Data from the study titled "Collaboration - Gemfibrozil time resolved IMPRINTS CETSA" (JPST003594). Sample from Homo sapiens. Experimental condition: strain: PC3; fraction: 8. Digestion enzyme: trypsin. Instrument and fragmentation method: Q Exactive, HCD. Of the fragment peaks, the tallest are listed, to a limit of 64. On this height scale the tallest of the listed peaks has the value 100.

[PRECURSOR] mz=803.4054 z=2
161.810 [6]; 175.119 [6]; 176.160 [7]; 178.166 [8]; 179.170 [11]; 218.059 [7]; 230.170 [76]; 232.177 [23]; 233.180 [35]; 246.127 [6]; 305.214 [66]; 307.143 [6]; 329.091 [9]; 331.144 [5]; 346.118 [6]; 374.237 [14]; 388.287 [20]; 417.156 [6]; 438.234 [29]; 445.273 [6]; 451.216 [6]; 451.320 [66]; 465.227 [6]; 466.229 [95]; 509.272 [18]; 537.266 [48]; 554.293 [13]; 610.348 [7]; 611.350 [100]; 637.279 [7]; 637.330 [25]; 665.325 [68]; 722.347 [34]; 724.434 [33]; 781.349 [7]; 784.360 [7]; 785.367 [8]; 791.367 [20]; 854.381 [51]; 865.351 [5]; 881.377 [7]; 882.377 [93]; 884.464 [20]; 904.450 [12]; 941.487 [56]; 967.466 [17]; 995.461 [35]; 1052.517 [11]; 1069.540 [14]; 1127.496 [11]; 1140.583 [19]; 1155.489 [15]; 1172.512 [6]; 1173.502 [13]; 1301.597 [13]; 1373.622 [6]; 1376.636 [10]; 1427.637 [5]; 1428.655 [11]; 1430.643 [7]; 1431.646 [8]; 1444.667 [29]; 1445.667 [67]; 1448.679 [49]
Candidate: no confident match
Measured neutral mass: 1604.796 Da